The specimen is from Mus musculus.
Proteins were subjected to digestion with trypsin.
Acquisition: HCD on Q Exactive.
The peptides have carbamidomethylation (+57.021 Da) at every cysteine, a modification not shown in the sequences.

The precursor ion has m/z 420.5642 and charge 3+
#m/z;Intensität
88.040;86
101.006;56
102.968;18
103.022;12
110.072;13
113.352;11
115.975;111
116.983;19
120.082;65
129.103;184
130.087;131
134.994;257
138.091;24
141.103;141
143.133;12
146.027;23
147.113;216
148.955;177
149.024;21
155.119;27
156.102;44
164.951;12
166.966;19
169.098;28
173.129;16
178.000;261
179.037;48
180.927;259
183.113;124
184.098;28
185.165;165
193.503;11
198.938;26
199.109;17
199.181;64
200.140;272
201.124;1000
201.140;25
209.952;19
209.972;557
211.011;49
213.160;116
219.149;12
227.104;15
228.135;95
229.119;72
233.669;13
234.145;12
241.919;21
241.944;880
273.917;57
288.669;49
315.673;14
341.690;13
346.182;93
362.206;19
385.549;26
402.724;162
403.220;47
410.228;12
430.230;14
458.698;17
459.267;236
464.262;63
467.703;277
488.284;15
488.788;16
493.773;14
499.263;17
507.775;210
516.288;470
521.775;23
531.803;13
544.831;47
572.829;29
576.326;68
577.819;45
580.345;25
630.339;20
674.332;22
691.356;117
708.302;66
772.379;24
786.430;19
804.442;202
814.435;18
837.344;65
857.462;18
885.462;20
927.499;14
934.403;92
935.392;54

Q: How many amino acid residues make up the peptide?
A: The peptide is 10 residues long.

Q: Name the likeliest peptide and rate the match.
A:
1. DLNLLDRCIK | confident

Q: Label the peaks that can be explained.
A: a1 88.04; y1-H2O 129.10; y1-NH3 130.09; y1 147.11; a2 201.12; b2 229.12; y4^2+ 288.67; y5^2+ 346.18; y6^2+ 402.72; y7^2+ 459.27; y8-NH3^2+ 507.78; y8^2+ 516.29; y9^2+ 572.83; y4 576.33; precursor^2+ 630.34; y5-NH3 674.33; y5 691.36; y6-H2O 786.43; y6 804.44

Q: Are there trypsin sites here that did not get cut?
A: Yes: after R7 (1 in all).

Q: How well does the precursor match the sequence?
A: Calculation gives m/z 420.5641, hence an error of +0.3 ppm.

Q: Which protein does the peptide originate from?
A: Lanosterol 14-alpha demethylase (Cyp51a1, Q8K0C4), residues 359 to 368.

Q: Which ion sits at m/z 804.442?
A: The peak at m/z 804.442 belongs to y6, i.e. the last 6 residues (LDRCIK), charge 1+.